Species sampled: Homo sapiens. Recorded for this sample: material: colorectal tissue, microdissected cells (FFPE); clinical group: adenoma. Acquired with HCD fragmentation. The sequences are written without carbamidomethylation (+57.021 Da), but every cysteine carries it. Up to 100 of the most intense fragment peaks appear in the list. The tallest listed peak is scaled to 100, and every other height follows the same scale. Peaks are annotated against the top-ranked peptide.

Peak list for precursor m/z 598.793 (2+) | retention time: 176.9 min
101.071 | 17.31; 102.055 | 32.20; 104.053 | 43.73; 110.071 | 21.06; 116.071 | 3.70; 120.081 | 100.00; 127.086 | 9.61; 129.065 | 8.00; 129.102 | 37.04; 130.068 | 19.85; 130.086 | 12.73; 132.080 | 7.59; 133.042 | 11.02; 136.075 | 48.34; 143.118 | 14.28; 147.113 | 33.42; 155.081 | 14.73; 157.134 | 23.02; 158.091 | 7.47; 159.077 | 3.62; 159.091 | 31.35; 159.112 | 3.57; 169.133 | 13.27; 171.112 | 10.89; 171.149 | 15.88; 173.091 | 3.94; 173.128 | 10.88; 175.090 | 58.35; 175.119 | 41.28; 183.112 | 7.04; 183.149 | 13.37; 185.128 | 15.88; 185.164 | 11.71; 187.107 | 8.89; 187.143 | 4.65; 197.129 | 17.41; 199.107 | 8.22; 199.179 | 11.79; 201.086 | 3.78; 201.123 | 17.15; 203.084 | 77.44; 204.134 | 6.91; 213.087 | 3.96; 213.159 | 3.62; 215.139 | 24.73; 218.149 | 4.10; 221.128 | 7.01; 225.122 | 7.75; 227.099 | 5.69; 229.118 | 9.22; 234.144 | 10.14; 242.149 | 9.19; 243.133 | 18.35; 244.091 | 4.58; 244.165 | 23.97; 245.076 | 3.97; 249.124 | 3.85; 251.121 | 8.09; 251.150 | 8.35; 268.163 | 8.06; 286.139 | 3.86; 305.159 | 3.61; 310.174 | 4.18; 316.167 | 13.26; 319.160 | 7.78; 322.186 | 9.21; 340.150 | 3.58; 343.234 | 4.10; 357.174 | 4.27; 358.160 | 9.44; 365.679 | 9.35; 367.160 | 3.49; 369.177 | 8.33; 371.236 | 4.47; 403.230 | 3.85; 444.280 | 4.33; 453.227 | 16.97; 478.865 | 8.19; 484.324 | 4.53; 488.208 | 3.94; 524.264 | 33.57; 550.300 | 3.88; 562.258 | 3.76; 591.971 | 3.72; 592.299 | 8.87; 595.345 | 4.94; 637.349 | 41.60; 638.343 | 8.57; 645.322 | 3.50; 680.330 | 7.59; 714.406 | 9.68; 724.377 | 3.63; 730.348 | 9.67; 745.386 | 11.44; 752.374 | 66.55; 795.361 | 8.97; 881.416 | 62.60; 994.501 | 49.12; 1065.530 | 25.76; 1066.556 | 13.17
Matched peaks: imm. E = 102.055, imm. M = 104.053, imm. F = 120.081, internal AL-28 = 157.134, y1-17 = 158.091, a2 = 175.090, y1 = 175.119, internal AL = 185.128, internal DL-28 = 201.123, b2 = 203.084, internal LE-28 = 215.139, internal LE-18 = 225.122, internal DL = 229.118, internal LE = 243.133, internal ED = 245.076, y2-17 = 305.159, b3 = 316.167, y2 = 322.186, internal LED-18 = 340.150, internal LED = 358.160, y3 = 453.227, y4 = 524.264, y5 = 637.349, y6 = 752.374, y7 = 881.416, y8 = 994.501, y9 = 1065.530
Likeliest peptide: MALEDLAMFR
How sure: 80%
Alternatives: MALEDIAMFR [20%]
Measured neutral mass: 1195.571 Da